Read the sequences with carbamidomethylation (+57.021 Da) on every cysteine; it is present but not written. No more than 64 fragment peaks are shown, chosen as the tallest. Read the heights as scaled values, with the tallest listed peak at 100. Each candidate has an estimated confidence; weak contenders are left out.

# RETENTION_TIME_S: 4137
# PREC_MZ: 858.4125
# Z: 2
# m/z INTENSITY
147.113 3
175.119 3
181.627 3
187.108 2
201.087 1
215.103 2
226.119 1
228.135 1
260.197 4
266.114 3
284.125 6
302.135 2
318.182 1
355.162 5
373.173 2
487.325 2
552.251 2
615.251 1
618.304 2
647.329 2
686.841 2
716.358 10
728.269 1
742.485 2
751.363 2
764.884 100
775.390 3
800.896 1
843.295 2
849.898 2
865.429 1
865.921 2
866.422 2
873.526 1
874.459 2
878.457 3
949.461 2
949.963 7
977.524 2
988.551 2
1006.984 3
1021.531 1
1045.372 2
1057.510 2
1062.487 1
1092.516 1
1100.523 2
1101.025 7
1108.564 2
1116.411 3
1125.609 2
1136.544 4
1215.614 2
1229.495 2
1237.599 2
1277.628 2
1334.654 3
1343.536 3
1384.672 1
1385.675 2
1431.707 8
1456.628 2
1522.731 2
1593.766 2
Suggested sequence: DVESCHDMAALNILK (0.99)
Monoisotopic mass: 1714.8018 Da | Precursor mass error: +5.0 ppm | Cleavages seen: 13 of 14 | Protein match: Double-stranded RNA-binding protein Staufen homolog 1 (Stau1, A0A8C2M1P2) | Residues: 455-469 | Organism: Cricetulus griseus | Residues whose order the peaks leave open: S4-C5
Peak assignments: 260.20 y2 | 1343.54 b12 | 1116.41 b10 | 147.11 y1 | 187.11 a2 | 1045.37 b9 | 849.90 p-17^2 | 988.55 y9 | 751.36 y13^2 | 686.84 y12^2 | 1229.50 b11 | 1125.61 y10 | 1456.63 b13 | 843.30 b7 | 215.10 b2 | 487.33 y4 | 742.49 y7 | 873.53 y8 | 615.25 b11^2 | 800.90 y14^2 | 728.27 b6
Apparently also in the isolation window: GMPPGGGGEVLFSCPVR (2+), giving 175.12 y1 | 618.30 y5 | 878.46 y7 | 977.52 y8 | 1277.63 y12 | 1334.65 y13 | 1431.71 y14

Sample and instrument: Species sampled: Cricetulus griseus. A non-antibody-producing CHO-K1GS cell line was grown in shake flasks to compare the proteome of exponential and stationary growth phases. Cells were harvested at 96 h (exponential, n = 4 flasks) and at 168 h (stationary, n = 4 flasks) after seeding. Sample conditions: strain: CHO-K1GS (non-antibody producing); material: cell pellet; medium: CD FortiCHO with 4 mM L-glutamine; treatment: cycloheximide before harvest; dose: 100 µg/ml for 5 min; time: 96 h (exponential phase). Digested with trypsin. Mass spectrometer: Orbitrap Eclipse. Fragmentation method: HCD.